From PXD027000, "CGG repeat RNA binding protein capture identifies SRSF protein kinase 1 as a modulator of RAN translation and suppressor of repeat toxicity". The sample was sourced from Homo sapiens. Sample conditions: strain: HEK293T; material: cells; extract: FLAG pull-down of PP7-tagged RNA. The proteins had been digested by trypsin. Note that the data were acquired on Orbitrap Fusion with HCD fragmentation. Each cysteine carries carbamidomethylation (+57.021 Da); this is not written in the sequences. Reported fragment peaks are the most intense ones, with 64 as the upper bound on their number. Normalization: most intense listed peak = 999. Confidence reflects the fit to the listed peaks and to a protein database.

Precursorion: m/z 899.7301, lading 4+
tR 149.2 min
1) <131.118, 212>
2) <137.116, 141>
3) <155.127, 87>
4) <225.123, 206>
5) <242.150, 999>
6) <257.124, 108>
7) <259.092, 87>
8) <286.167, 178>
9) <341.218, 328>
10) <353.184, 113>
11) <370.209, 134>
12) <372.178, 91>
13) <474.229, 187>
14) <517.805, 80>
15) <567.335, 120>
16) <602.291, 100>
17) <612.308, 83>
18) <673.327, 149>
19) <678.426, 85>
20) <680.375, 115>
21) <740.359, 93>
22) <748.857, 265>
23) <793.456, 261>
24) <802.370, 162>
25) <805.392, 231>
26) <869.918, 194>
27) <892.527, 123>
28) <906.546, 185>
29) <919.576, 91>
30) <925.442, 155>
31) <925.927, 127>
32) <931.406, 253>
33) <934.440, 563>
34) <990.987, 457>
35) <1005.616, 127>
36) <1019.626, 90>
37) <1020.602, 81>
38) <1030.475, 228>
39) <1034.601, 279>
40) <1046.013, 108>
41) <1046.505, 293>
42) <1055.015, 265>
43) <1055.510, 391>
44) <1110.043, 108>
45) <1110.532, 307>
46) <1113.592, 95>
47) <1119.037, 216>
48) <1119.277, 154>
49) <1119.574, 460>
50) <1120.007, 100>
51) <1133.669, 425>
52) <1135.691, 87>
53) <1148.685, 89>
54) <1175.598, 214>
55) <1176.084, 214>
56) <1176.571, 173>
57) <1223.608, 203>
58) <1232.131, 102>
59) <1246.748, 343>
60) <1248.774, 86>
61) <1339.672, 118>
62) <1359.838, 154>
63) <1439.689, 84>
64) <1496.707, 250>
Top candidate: IQVLTDK(+8)IDVLLQQIEELGSEGK(+8)VEEAQGMMK(+8)
Certainty: 0.99
Chemical formula: C136[13C]18H263N33[15N]6O53S2
Backbone bonds with an ion: 23 of 31
Protein: Luc7-like protein 3 (LUC7L3, O95232)
Residues: 129-160
Protein's organism: Homo sapiens
Measured neutral mass: 3594.891 Da
Order not shown by the fragments: I1-Q2, L4-I8, S20-E21, G22-K23, G29-M30
Labelled peaks: b2 242.150, y17 2+ 934.440, y18 2+ 990.987, b10 1133.669, y19 2+ iso1 1055.510, b11 1246.748, b3 341.218, y20-NH3 2+ 1110.532, y19-NH3 2+ 1046.505, b9 1034.601, y19 2+ 1055.015, y14 2+ 748.857, y8 931.406, y14 1496.707, y15 2+ 805.392, y9 1030.475, y20 2+ 1119.037, y21 2+ 1175.598, b2-NH3 225.123, y11 1223.608, y16 2+ 869.918, y4 474.229, y2 286.167, y7 802.370, y17-H2O 2+ 925.442, b12 1359.838, y6 673.327, y1-H2O 137.116, internal-LQQ 370.209, y17-NH3 2+ 925.927, b10 2+ 567.335, internal-QQ 257.124, y19-H2O 2+ 1046.013, y20-H2O 2+ 1110.043, y22 2+ 1232.131, y5 602.291, internal-IEE 372.178, b8 919.576, y1 155.127, internal-EE 259.092, y13 1439.689, y11 2+ 612.308, b9 2+ 517.805